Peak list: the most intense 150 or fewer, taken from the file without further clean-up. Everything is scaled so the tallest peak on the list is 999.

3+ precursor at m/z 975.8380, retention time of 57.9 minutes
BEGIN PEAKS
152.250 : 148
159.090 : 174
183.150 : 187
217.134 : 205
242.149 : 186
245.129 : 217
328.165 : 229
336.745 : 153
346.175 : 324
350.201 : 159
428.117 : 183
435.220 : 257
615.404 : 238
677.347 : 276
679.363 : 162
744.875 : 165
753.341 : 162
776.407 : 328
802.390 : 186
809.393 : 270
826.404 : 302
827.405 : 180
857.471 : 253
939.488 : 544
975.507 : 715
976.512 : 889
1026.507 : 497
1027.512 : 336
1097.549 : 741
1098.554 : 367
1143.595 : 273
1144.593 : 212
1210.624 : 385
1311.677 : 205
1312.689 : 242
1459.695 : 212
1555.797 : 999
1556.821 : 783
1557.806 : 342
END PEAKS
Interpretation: EVNNQAAVLGFVGAPFTLASYVIEGGSSK (confidence 0.90)
Molecular formula: C132H205N33O42; Monoisotopic mass: 2924.4920 Da; Mass error: +0.1 ppm; Share of listed intensity explained: 54%; Backbone bonds with an ion: 10 of 28; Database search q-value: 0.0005; Measured neutral mass: 2924.492 Da; Order not fixed by the main ion series: E1-V8, G10-A14, P15-F16, S20-Y21, I23-E24, G25-K29
Peak labels: {"217.134": "internal PF-CO", "242.149": "internal AAV", "245.129": "internal PF", "328.165": "internal PFT-H2O", "346.175": "internal PFT", "435.220": "y5", "677.347": "y7", "776.407": "y8", "826.404": "b8", "827.405": "b8 M+1", "939.488": "b9", "1026.507": "y10", "1027.512": "y10 M+1", "1097.549": "y11", "1098.554": "y11 M+1", "1210.624": "y12", "1311.677": "y13", "1312.689": "y13 M+1", "1555.797": "y15"}

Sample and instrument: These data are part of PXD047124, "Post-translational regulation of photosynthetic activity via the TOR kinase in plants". Source species: Nicotiana benthamiana. Experimental condition: material: leaf. For digestion, trypsin was used. Precursors were fragmented using HCD; instrument: Q Exactive.